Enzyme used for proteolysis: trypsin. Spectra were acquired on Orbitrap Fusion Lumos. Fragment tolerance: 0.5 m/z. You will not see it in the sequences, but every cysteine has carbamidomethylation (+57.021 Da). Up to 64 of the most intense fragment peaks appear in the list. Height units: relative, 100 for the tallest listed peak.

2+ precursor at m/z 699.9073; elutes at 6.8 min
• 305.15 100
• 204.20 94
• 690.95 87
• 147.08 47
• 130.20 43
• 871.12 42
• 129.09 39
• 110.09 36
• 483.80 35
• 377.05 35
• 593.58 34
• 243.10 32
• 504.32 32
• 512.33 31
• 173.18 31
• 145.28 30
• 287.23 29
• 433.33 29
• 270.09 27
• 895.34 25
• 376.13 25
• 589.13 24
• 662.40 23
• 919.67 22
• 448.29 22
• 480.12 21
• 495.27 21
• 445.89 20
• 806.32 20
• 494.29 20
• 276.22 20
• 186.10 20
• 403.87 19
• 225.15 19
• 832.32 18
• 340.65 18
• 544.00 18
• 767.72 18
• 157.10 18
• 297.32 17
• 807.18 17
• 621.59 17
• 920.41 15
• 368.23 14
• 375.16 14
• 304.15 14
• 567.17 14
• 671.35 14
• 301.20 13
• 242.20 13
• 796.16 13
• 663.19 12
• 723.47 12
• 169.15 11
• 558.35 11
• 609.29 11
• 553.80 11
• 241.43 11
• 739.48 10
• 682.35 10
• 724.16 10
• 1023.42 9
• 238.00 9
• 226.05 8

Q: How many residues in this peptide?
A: Its length is 14 residues.

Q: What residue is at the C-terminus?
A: Lysine (K)

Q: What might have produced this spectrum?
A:
#1 RLPILSSQAGATGK - near certain

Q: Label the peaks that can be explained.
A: 129.09 is a1 | 147.08 is y1 | 186.10 is y2-H2O | 204.20 is y2 | 242.20 is a2 | 270.09 is b2 | 287.23 is y3-H2O | 305.15 is y3 | 376.13 is y4 | 403.87 is y9^2 | 433.33 is y5 | 483.80 is b9^2 | 504.32 is y6 | 512.33 is b10^2 | 593.58 is b5 | 662.40 is b6-H2O | 690.95 is p-H2O^2 | 806.32 is y9 | 919.67 is y10 | 1023.42 is b10

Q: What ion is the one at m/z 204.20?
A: The annotation at m/z 204.20 is y2, which stands for the last 2 residues (GK), charge 1+.

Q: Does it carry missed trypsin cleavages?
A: Count: 1. Location: after R1.